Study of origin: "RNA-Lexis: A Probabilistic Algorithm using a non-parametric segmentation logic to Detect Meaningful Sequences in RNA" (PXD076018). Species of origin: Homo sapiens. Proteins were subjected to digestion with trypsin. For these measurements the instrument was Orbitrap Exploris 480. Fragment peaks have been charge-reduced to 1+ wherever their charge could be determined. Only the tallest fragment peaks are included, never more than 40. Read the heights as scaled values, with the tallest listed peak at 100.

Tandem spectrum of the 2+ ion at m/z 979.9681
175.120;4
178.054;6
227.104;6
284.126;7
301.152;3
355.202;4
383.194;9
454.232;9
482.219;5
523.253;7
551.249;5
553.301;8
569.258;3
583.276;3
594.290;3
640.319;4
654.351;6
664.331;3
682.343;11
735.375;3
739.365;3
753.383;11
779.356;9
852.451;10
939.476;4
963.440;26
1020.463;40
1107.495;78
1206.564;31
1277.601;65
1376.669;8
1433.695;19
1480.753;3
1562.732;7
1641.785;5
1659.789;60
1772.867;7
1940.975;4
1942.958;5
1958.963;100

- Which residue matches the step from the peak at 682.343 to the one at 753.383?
  The step is 71.040; alanine (A) has residue mass 71.037 and matches it.

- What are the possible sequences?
  * ADLPEGVAVSGPSPAEFC(+57.02)R, 99%

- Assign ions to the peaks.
  175.120 y1 +R, 482.219 y3 +FC(+57.02), 779.356 y6 +PAE, 963.440 y8 +PS, 1020.463 y9 +G, 1107.495 y10 +S, 1206.564 y11 +V, 1277.601 y12 +A, 1376.669 y13 +V, 1433.695 y14 +G, 1562.732 y15 +E, 1659.789 y16 +P, 1772.867 y17 +L, 583.276 b6, 682.343 b7 +V, 753.383 b8 +A, 852.451 b9 +V, 939.476 b10 +S, 1641.785 y16-H2O, 664.331 b7-H2O, 735.375 b8-H2O, 654.351 a7, 227.104 int PE, 284.126 int PEG, 383.194 int PEGV, 454.232 int PEGVA, 553.301 int PEGVAV

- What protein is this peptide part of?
  Mitochondrial Rho GTPase 2 (RHOT2, Q8IXI1), residues 526 to 544.

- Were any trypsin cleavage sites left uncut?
  Missed cleavages: none.

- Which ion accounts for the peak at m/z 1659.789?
  That peak, m/z 1659.789, is y16: the last 16 residues (PEGVAVSGPSPAEFCR), charge 1+.

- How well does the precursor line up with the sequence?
  The mass error is +0.6 ppm, as the calculated m/z is 979.9675.